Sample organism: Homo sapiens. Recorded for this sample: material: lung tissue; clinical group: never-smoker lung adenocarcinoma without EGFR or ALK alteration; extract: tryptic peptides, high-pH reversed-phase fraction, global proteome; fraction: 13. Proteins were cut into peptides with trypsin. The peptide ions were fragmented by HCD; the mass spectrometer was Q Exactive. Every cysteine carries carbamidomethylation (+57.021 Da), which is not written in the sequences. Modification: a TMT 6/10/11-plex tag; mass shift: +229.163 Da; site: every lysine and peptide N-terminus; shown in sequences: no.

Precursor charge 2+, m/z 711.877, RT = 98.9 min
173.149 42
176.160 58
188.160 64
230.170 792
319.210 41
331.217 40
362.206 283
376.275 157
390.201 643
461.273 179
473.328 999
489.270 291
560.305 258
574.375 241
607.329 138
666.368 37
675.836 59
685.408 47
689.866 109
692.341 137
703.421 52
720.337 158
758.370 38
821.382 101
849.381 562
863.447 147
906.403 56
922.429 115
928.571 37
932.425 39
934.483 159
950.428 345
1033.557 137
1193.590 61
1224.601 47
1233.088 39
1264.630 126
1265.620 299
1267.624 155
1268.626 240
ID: CVACETPK (very high)
PTMs: only the fixed ones | Calculated mass: 1421.7413 Da | Bond coverage: 7 of 7 | Organism: Homo sapiens | Precursor neutral mass: 1421.739 Da | Residues the ladder does not order: none
Ion assignments: y2 473.33, intact tag 230.17, b1 390.20, b5 849.38, b6 950.43, b2 489.27, a1 362.21, b3 560.31, y3 574.38, a2 461.27, y6 934.48, b4 720.34, y1 376.28, y5 863.45, y7 1033.56, a4 692.34, a6 922.43, a5 821.38, y4 703.42, y4-H2O 685.41, b6-H2O 932.43